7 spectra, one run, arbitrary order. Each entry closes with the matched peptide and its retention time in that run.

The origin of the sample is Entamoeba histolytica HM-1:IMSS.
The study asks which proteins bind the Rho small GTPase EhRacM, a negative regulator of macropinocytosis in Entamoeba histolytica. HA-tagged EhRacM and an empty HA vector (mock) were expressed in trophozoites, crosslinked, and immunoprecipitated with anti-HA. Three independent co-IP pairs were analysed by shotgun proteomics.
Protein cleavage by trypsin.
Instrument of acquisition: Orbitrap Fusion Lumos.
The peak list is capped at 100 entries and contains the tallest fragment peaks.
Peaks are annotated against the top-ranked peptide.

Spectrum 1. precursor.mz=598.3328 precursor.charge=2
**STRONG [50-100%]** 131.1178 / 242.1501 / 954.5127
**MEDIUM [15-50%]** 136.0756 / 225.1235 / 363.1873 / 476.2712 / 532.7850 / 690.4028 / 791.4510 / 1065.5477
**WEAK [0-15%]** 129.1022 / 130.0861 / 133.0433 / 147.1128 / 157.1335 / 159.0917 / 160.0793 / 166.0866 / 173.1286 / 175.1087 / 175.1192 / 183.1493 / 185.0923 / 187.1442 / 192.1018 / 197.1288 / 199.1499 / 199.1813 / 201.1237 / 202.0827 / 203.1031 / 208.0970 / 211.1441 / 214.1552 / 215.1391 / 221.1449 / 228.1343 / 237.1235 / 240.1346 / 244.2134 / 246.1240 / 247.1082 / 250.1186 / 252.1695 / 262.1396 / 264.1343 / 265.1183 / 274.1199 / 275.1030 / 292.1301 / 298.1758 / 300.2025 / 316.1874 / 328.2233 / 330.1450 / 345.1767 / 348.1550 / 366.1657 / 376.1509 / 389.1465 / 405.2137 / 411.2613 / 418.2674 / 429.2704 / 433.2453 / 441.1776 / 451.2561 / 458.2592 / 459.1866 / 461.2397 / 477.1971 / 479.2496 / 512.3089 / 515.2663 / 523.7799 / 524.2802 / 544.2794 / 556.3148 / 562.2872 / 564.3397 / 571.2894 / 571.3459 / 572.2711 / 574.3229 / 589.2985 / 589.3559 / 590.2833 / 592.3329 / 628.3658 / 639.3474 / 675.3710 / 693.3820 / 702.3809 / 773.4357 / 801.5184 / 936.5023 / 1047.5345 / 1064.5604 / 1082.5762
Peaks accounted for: 147.11 y1, 262.14 y2, 363.19 y3, 476.27 y4, 589.36 y5, 690.40 y6, 791.45 y7, 954.51 y8, 1082.58 y9, 242.15 b2, 405.21 b3, 129.10 y1-H2O, 130.09 y1-NH3, 345.18 y3-H2O, 458.26 y4-H2O, 571.35 y5-H2O, 773.44 y7-H2O, 936.50 y8-H2O, 1064.56 y9-H2O, 1065.55 y9-NH3, 532.79 y9-H2O^2, 225.12 b2-NH3, 589.30 b5-H2O, 590.28 b5-NH3, 702.38 b6-H2O, 214.16 a2, 175.11 internal-TT-CO, 185.09 internal-TT-H2O, 187.14 internal-TL-CO, 197.13 internal-TL-H2O, 203.10 internal-TT, 215.14 internal-TL, 237.12 internal-YT-CO, 247.11 internal-YT-H2O, 264.13 internal-QY-CO, 265.12 internal-YT, 292.13 internal-QY, 298.18 internal-TTL-H2O, 316.19 internal-TTL, 328.22 internal-TLL, 348.16 internal-YTT-H2O, 366.17 internal-YTT, 429.27 internal-TTLL, 479.25 internal-YTTL, 136.08 imm(Y)
Likeliest peptide: IQYTTLLTDK
P(correct): 0.99
Close rivals: n/a
Eluted at 59.4 min

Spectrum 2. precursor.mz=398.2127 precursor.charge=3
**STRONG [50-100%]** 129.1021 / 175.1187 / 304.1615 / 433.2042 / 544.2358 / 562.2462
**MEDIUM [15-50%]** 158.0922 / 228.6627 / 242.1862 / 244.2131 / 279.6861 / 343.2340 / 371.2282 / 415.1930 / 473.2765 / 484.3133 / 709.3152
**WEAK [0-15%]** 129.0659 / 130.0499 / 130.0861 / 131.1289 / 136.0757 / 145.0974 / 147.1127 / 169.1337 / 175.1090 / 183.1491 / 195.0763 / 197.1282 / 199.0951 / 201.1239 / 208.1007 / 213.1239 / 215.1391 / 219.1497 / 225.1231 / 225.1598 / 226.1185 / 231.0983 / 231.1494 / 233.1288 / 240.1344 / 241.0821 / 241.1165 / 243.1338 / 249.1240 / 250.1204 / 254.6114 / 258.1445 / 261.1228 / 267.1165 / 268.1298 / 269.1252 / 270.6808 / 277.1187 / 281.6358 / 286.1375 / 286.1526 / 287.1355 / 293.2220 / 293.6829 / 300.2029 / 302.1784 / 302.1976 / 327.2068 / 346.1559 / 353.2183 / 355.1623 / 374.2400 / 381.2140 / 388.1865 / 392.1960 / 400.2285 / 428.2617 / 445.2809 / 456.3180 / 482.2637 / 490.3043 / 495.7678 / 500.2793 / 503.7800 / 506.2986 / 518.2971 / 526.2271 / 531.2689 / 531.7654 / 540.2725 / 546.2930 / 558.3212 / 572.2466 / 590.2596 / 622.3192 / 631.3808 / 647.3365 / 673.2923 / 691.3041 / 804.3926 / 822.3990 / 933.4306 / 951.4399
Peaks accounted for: 175.12 y1, 304.16 y2, 433.20 y3, 562.25 y4, 709.32 y5, 355.16 y5^2, 822.40 y6, 951.44 y7, 540.27 y8^2, 242.19 b2, 371.23 b3, 484.31 b4, 631.38 b5, 158.09 y1-NH3, 286.15 y2-H2O, 287.14 y2-NH3, 415.19 y3-H2O, 208.10 y3-H2O^2, 544.24 y4-H2O, 691.30 y5-H2O, 346.16 y5-H2O^2, 804.39 y6-H2O, 933.43 y7-H2O, 531.27 y8-H2O^2, 225.16 b2-NH3, 353.22 b3-H2O, 343.23 a3, 456.32 a4, 215.14 internal-EI-CO, 225.12 internal-EI-H2O, 240.13 internal-KE-H2O, 243.13 internal-EI, 249.12 internal-FE-CO, 258.14 internal-KE, 277.12 internal-FE, 518.30 internal-KEIF, 531.77 y8-H2O^2+i
Likeliest peptide: LKEIFEEER
P(correct): 0.99
Close rivals: n/a
Eluted at 42.9 min

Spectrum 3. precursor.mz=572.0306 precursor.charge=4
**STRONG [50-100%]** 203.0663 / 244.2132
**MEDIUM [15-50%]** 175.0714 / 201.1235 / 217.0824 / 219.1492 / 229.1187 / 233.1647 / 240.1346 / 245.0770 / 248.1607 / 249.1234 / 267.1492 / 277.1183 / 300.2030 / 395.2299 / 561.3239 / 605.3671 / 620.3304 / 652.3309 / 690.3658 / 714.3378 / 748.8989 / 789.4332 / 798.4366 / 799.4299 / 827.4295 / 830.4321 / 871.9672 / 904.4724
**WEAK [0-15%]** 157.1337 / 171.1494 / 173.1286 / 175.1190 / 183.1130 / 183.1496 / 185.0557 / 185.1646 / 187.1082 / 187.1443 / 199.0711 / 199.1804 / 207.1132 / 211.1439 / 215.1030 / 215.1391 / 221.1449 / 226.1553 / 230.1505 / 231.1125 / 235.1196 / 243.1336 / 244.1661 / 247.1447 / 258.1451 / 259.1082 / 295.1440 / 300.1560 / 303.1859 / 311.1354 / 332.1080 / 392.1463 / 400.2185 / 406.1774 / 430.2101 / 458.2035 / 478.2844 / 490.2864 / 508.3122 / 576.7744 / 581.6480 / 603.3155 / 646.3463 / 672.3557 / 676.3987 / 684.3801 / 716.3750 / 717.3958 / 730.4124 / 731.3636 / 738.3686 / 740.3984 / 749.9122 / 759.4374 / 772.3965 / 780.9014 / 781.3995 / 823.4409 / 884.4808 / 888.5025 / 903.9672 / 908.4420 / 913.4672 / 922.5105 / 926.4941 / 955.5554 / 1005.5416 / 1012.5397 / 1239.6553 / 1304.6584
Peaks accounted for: 248.16 y2, 395.23 y3, 508.31 y4, 605.37 y5, 303.19 y5^2, 676.40 y6, 823.44 y7, 922.51 y8, 652.33 y11^2, 716.38 y12^2, 780.90 y13^2, 830.43 y14^2, 903.97 y15^2, 203.07 b2, 332.11 b3, 230.15 y2-H2O, 759.44 y7-CH4SO, 1005.54 y9-CH4SO, 1239.66 y11-CH4SO, 620.33 y11-CH4SO^2, 684.38 y12-CH4SO^2, 748.90 y13-CH4SO^2, 772.40 y13-NH3^2, 798.44 y14-CH4SO^2, 871.97 y15-CH4SO^2, 185.06 b2-H2O, 175.07 a2, 392.15 internal-DEF, 781.40 y13^2+i, 904.47 y15^2+i
Likeliest peptide: SDEFFVEKPHM[Oxidation]VM[Oxidation]APLFTK
P(correct): 0.99
Close rivals: n/a
Eluted at 62.5 min

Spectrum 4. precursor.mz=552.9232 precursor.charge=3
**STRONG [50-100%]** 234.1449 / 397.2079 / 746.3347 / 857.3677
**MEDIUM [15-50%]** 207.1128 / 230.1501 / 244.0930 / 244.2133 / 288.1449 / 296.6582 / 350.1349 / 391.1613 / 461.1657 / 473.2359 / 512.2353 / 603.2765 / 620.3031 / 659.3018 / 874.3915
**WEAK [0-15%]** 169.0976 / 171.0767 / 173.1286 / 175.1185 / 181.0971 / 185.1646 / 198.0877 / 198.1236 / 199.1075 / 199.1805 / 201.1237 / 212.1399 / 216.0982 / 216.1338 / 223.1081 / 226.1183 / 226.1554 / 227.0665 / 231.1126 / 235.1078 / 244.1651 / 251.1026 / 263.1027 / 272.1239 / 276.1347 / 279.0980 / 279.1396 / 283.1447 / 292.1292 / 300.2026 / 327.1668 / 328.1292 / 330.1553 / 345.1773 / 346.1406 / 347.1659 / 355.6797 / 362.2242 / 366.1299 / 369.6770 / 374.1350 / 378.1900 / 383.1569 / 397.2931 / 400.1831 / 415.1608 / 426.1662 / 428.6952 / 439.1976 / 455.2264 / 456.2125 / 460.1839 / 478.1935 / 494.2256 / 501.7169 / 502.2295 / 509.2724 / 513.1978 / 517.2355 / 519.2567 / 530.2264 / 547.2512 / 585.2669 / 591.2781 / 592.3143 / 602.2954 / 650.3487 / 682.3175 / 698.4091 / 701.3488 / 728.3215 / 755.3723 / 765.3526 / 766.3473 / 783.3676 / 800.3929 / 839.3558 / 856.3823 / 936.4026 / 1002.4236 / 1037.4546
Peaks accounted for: 234.14 y2, 397.21 y3, 199.11 y3^2, 512.24 y4, 659.30 y5, 330.16 y5^2, 746.33 y6, 874.39 y7, 1037.45 y8, 230.15 b2, 345.18 b3, 473.24 b4, 620.30 b5, 783.37 b6, 456.21 b7^2, 216.13 y2-H2O, 494.23 y4-H2O, 728.32 y6-H2O, 856.38 y7-H2O, 857.37 y7-NH3, 428.70 y7-H2O^2, 212.14 b2-H2O, 327.17 b3-H2O, 455.23 b4-H2O, 602.30 b5-H2O, 603.28 b5-NH3, 765.35 b6-H2O, 766.35 b6-NH3, 755.37 a6, 547.25 parent-NH3^3, 198.09 internal-QS-H2O, 207.11 internal-SF-CO, 216.10 internal-QS, 223.11 internal-YS-CO, 235.11 internal-SF, 244.09 internal-DQ, 251.10 internal-YS, 263.10 internal-FD, 276.13 internal-QF, 279.10 internal-DY, 292.13 internal-YQ, 350.13 internal-SFD, 366.13 internal-DYS, 391.16 internal-DQF, 426.17 internal-FDY, 439.20 internal-QFY, 478.19 internal-QSFD, 513.20 internal-SFDY, 519.26 internal-KDQF
Likeliest peptide: TKDQFYQSFDYSK
P(correct): 0.99
Close rivals: n/a
Eluted at 52.2 min

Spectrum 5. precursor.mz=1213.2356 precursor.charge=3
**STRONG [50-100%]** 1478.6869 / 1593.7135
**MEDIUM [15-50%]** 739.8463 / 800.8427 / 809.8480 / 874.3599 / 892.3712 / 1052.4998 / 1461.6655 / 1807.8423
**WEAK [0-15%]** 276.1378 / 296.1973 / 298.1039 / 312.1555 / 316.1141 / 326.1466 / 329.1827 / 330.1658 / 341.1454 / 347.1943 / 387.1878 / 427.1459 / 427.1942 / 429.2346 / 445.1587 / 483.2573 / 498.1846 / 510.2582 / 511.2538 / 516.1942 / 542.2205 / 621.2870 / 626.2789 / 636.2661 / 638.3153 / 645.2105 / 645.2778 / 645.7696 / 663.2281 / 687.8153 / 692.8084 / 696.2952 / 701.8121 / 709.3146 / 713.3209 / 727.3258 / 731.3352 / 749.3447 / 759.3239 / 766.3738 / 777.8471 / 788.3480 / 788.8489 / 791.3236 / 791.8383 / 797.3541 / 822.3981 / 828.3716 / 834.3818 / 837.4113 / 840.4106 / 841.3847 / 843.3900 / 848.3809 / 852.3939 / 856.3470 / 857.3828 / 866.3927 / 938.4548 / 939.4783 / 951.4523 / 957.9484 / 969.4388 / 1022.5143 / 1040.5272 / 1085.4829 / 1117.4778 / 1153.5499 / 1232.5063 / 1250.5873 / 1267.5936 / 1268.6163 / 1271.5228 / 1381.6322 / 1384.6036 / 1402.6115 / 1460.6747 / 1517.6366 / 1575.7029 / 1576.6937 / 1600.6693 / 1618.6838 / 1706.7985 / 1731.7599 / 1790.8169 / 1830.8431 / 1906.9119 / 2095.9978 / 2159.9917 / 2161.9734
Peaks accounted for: 347.19 y3, 510.26 y4, 638.32 y5, 766.37 y6, 837.41 y7, 951.45 y8, 1052.50 y9, 1153.55 y10, 1267.59 y11, 1381.63 y12, 1478.69 y13, 739.85 y13^2, 1593.71 y14, 797.35 y14^2, 1706.80 y15, 1807.84 y16, 1906.91 y17, 316.11 b3, 445.16 b4, 516.19 b5, 663.23 b6, 791.32 b7, 892.37 b8, 1117.48 b10, 1232.51 b11, 1402.61 b13, 701.81 b13^2, 1517.64 b14, 759.32 b14^2, 1618.68 b15, 809.85 b15^2, 1731.76 b16, 866.39 b16^2, 1830.84 b17, 2159.99 b20, 329.18 y3-H2O, 330.17 y3-NH3, 621.29 y5-NH3, 749.34 y6-NH3, 1460.67 y13-H2O, 1461.67 y13-NH3, 731.34 y13-NH3^2, 1575.70 y14-H2O, 1576.69 y14-NH3, 788.35 y14-H2O^2, 788.85 y14-NH3^2, 1790.82 y16-NH3, 298.10 b3-H2O, 427.15 b4-H2O, 498.18 b5-H2O, 645.21 b6-H2O, 727.33 b7-CH4SO, 828.37 b8-CH4SO, 874.36 b8-H2O, 1271.52 b12-H2O, 636.27 b12-H2O^2, 1384.60 b13-H2O, 692.81 b13-H2O^2, 1600.67 b15-H2O, 800.84 b15-H2O^2, 857.38 b16-H2O^2, 2096.00 b20-CH4SO, 276.14 internal-M[Oxidation]K, 326.15 internal-PNN, 341.15 internal-PQD, 387.19 internal-GIDT, 427.19 internal-PNNT, 429.23 internal-DTIV, 511.25 internal-PQDGI, 626.28 internal-PQDGID
Likeliest peptide: EADEAM[Oxidation]KTPQDGIDTIVTIDPNNTTNAQQYEAK
P(correct): 0.99
Close rivals: n/a
Eluted at 63.1 min

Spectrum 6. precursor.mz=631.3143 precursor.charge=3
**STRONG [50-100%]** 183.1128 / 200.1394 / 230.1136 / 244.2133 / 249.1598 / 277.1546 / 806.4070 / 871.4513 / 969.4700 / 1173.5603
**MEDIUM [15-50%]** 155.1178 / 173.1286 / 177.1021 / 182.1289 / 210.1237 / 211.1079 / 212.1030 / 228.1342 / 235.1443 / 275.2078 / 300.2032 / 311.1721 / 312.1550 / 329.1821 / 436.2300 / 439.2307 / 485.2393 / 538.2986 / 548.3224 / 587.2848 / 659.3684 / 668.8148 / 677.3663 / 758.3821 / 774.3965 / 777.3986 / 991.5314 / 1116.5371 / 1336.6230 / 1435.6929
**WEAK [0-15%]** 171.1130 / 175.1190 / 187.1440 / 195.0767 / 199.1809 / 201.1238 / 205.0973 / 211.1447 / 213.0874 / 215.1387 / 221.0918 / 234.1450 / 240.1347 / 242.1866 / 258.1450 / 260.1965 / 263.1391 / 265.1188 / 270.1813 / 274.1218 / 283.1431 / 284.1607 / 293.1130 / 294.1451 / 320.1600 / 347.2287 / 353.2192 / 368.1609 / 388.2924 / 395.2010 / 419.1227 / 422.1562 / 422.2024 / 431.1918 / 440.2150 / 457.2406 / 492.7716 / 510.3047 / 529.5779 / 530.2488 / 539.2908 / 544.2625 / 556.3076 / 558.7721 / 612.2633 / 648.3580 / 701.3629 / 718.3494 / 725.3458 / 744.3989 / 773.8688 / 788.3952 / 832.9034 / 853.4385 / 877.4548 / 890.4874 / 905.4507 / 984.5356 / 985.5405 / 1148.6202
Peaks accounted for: 275.21 y2, 388.29 y3, 548.32 y4, 677.37 y5, 806.41 y6, 969.47 y7, 485.24 y7^2, 1116.54 y8, 558.77 y8^2, 1173.56 y9, 587.28 y9^2, 1336.62 y10, 668.81 y10^2, 1435.69 y11, 718.35 y11^2, 832.90 y13^2, 228.13 b2, 329.18 b3, 457.24 b4, 556.31 b5, 788.40 y6-H2O, 773.87 y12-NH3^2, 210.12 b2-H2O, 211.11 b2-NH3, 311.17 b3-H2O, 312.16 b3-NH3, 439.23 b4-H2O, 440.22 b4-NH3, 538.30 b5-H2O, 701.36 b6-H2O, 758.38 b7-H2O, 905.45 b8-H2O, 200.14 a2, 173.13 internal-VT-CO, 177.10 internal-GF-CO, 183.11 internal-VT-H2O, 201.12 internal-VT, 205.10 internal-GF, 212.10 internal-TQ-H2O, 221.09 internal-YG, 230.11 internal-TQ, 235.14 internal-VY-CO, 242.19 internal-IK, 263.14 internal-VY, 265.12 internal-YE-CO, 274.12 internal-C[Carbamidomethyl]I, 293.11 internal-YE, 320.16 internal-VYG, 368.16 internal-YGF, 419.12 internal-EEC[Carbamidomethyl], 422.16 internal-YEE
Likeliest peptide: QVTQVYGFYEEC[Carbamidomethyl]IKK
P(correct): 0.99
Close rivals: n/a
Eluted at 59.8 min

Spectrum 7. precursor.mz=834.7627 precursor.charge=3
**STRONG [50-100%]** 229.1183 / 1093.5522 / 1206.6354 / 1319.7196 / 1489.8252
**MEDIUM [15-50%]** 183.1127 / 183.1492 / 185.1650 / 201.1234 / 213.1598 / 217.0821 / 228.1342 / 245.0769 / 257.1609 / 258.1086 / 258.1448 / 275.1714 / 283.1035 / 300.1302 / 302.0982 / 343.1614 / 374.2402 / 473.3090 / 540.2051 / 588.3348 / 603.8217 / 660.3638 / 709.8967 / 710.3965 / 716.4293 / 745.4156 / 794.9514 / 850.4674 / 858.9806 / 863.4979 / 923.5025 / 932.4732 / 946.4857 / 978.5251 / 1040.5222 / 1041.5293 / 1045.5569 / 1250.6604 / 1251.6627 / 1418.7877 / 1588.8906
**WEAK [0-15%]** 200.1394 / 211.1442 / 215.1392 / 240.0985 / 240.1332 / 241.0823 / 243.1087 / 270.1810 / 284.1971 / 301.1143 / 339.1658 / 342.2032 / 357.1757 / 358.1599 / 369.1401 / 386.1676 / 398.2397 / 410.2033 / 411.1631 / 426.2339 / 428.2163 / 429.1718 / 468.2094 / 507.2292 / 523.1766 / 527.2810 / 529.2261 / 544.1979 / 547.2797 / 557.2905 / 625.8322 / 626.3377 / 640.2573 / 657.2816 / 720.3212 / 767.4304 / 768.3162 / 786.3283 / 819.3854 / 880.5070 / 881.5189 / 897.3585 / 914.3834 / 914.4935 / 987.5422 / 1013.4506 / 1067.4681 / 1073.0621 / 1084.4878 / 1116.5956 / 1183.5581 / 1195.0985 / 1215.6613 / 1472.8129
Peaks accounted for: 275.17 y2, 374.24 y3, 473.31 y4, 588.33 y5, 716.43 y6, 863.50 y7, 978.53 y8, 1093.55 y9, 547.28 y9^2, 1206.64 y10, 603.82 y10^2, 1319.72 y11, 660.36 y11^2, 1418.79 y12, 709.90 y12^2, 1489.83 y13, 745.42 y13^2, 1588.89 y14, 794.95 y14^2, 858.98 y15^2, 923.50 y16^2, 1073.06 y19^2, 1195.10 y21^2, 229.12 b2, 358.16 b3, 529.23 b5, 657.28 b6, 786.33 b7, 914.38 b8, 1013.45 b9, 1084.49 b10, 1183.56 b11, 257.16 y2-H2O, 258.14 y2-NH3, 850.47 y15-NH3^2, 914.49 y16-H2O^2, 640.26 b6-NH3, 768.32 b7-H2O, 897.36 b8-NH3, 1067.47 b10-NH3, 201.12 a2, 200.14 internal-QV-CO, 217.08 internal-DE-CO, 228.13 internal-QV, 240.10 internal-QE-H2O, 243.11 internal-NQ, 245.08 internal-DE, 258.11 internal-QE, 270.18 internal-VAV, 283.10 internal-EGN-H2O, 284.20 internal-AVI, 300.13 internal-GNQ, 301.11 internal-EGN, 302.10 internal-DEG, 339.17 internal-EQV-H2O, 357.18 internal-EQV, 386.17 internal-QEQ, 398.24 internal-QVAV, 428.22 internal-EQVA, 429.17 internal-EGNQ, 710.40 y12^2+i
Likeliest peptide: IDEGNQEQVAVILDDFKDVVQK
P(correct): 0.99
Close rivals: n/a
Apparently also in the isolation window: LVEPTQVIISAVPITETYSNVVK (3+), giving 213.16 b2, 342.20 b3, 767.43 b7, 1040.52 y9, 1250.66 y11
Eluted at 85.0 min